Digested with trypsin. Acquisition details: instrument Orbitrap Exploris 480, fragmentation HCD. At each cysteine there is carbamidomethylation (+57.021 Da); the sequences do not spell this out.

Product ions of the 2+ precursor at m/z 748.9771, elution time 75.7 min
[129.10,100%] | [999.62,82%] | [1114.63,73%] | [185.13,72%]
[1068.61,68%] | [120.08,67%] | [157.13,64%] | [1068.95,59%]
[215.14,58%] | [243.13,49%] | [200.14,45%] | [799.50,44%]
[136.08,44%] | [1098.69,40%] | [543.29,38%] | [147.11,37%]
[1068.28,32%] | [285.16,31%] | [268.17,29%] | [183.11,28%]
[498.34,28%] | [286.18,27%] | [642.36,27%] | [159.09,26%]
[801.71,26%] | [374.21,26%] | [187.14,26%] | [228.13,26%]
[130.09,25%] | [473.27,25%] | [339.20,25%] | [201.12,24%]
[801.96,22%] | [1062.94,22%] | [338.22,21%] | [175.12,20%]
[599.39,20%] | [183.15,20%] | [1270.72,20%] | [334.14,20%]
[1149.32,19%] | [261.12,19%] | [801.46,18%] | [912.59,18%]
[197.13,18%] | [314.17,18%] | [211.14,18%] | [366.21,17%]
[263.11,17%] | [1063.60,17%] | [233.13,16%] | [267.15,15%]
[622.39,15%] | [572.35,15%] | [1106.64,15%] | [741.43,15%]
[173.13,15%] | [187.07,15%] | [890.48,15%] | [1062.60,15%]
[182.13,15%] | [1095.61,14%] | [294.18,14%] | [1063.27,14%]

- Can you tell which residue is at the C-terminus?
  That is leucine or isoleucine (L/I).

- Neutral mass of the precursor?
  1495.940 Da, calculated as (m/z − 1.00728) × 2.

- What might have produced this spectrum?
  IATLVSLSLTPLRI [99%]

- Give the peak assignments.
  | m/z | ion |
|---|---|
| 498.34 | y4 |
| 599.39 | y5 |
| 799.50 | y7 |
| 912.59 | y8 |
| 1098.69 | y10 |
| 185.13 | b2 |
| 286.18 | b3 |
| 268.17 | b3-H2O |
| 157.13 | a2 |

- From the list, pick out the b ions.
  b2 and b3.

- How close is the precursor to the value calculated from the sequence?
  The theoretical m/z is 748.9742, which gives an error of +3.9 ppm.